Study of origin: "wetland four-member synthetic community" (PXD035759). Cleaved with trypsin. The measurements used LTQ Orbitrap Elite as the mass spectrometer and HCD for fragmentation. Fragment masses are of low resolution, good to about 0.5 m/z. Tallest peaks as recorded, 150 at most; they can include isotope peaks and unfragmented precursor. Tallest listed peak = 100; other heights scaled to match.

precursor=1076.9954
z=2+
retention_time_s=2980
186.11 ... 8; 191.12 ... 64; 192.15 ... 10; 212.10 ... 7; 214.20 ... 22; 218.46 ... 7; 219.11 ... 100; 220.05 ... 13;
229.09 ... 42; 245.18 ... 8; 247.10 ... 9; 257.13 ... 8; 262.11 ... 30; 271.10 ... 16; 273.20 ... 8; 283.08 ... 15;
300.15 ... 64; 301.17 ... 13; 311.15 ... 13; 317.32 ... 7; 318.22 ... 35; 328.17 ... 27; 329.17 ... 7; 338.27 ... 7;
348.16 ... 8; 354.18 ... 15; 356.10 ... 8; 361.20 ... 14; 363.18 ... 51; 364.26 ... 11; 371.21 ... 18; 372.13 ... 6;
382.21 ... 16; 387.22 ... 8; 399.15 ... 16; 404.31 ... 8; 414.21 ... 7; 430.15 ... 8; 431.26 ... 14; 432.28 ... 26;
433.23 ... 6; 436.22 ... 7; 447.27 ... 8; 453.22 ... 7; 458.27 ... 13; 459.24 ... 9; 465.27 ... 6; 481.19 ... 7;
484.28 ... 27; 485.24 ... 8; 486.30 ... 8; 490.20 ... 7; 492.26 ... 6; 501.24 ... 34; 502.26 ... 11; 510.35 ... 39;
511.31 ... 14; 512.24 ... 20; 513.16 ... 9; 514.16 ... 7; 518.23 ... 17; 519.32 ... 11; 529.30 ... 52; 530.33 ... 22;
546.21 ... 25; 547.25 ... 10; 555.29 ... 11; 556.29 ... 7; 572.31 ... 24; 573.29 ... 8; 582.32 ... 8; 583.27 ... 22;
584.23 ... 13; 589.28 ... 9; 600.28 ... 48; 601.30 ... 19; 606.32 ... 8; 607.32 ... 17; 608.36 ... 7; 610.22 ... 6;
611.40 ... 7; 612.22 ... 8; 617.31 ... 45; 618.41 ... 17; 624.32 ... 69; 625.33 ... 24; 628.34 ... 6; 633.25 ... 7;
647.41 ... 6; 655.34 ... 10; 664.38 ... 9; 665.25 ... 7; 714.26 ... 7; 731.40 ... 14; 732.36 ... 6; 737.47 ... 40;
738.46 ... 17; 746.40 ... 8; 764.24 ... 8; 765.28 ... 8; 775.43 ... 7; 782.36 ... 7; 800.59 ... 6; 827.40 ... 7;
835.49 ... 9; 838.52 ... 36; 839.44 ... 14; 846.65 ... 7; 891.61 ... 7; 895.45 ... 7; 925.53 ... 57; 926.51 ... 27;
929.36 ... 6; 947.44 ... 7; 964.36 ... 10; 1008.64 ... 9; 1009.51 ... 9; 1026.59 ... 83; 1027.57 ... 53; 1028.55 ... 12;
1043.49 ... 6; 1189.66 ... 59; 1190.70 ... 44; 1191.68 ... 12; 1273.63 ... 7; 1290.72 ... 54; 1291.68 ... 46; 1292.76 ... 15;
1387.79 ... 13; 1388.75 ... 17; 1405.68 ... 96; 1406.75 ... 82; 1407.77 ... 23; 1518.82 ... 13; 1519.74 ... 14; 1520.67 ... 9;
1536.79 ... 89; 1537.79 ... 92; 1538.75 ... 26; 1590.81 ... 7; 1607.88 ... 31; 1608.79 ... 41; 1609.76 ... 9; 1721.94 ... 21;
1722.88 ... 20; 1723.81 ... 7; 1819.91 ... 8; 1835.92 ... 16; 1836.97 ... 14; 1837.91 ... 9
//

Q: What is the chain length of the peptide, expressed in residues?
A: Residues: 19.

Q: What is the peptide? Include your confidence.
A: AFVNNAMDTYTSTLNFTDK (99%)

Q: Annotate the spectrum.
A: 191.12 is a2+, 219.11 is b2+, 245.18 is y2-NH3+, 262.11 is y2+, 300.15 is b3-H2O+, 318.22 is b3+, 363.18 is y3+, 364.26 is y3+ M+1, 404.31 is a4+, 414.21 is b4-H2O+, 432.28 is b4+, 433.23 is b4+ M+1, 492.26 is y4-H2O+, 510.35 is y4+, 511.31 is y4+ M+1, 529.30 is b5-NH3+, 530.33 is b5-NH3+ M+1, 546.21 is b5+, 547.25 is b5+ M+1, 600.28 is b6-NH3+, 601.30 is b6-NH3+ M+1, 606.32 is y5-H2O+, 607.32 is y5-NH3+, 608.36 is y5-NH3+ M+1, 617.31 is b6+, 618.41 is b6+ M+1, 624.32 is y5+, 625.33 is y5+ M+1, 731.40 is b7-NH3+, 732.36 is b7-NH3+ M+1, 737.47 is y6+, 738.46 is y6+ M+1, 835.49 is a8+, 838.52 is y7+, 839.44 is y7+ M+1, 925.53 is y8+, 926.51 is y8+ M+1, 947.44 is b9-NH3+, 964.36 is b9+, 1009.51 is y9-NH3+, 1026.59 is y9+, 1027.57 is y9+ M+1, 1189.66 is y10+, 1190.70 is y10+ M+1, 1273.63 is y11-NH3+, 1290.72 is y11+, 1291.68 is y11+ M+1, 1405.68 is y12+, 1406.75 is y12+ M+1, 1519.74 is y13-NH3+, 1520.67 is y13-NH3+ M+1, 1536.79 is y13+, 1537.79 is y13+ M+1, 1590.81 is y14-NH3+, 1607.88 is y14+, 1721.94 is y15+, 1722.88 is y15+ M+1, 1835.92 is y16+, 1836.97 is y16+ M+1